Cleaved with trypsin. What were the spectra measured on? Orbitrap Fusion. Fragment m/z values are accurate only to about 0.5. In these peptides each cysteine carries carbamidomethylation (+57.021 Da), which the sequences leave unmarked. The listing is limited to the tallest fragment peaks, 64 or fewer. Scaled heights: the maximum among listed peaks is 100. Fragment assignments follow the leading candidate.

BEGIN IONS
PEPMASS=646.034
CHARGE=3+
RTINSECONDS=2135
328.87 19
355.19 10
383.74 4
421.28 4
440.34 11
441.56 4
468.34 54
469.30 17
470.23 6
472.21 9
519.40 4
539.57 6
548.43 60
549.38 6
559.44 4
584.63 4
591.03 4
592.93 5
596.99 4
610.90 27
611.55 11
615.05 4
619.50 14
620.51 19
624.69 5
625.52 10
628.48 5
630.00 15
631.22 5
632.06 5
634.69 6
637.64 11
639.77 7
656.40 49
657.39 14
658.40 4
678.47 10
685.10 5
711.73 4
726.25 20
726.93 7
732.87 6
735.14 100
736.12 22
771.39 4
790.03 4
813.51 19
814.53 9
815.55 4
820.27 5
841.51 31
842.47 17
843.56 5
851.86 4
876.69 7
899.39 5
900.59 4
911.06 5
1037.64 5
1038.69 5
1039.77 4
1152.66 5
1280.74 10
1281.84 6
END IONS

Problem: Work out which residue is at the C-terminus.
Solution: R, arginine.

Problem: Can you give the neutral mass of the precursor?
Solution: 1935.080 Da, found by subtracting 1.00728 from the m/z and multiplying the difference by 3.

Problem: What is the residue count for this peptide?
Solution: Its length is 18 residues.

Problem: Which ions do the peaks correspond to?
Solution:
| m/z | ion |
|---|---|
| 735.14 | y13++ |
| 548.43 | y10++ |
| 468.34 | b5 |
| 656.40 | y6 |
| 841.51 | b8 |
| 328.87 | y6++ |
| 813.51 | a8 |
| 842.47 | b8 iso1 |
| 469.30 | b5 iso1 |
| 630.00 | y11++ |
| 657.39 | y6 iso1 |
| 440.34 | a5 |
| 355.19 | b4 |
| 1280.74 | b12 |
| 678.47 | b7 |
| 472.21 | y4 |
| 876.69 | y16++ |
| 1281.84 | b12 iso1 |
| 732.87 | b14++ |
| 899.39 | y8 |
| 1037.64 | b10 |
| 1152.66 | b11 |
| 519.40 | b10++ |
| 559.44 | y5 |

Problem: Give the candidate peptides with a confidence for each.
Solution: LAIGLPLYPVDQPSPISR, probability 99%

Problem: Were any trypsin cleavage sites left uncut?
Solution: The peptide contains none.

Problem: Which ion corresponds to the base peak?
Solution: The peak at m/z 735.14 is the ion y13++, which here means the last 13 residues (PLYPVDQPSPISR), charge 2+.

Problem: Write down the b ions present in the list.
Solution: b4, b5, b7, b8, b10, b11, b12 and b14.

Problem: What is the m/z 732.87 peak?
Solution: What appears at m/z 732.87 is b14++, namely the first 14 residues (LAIGLPLYPVDQPS), charge 2+.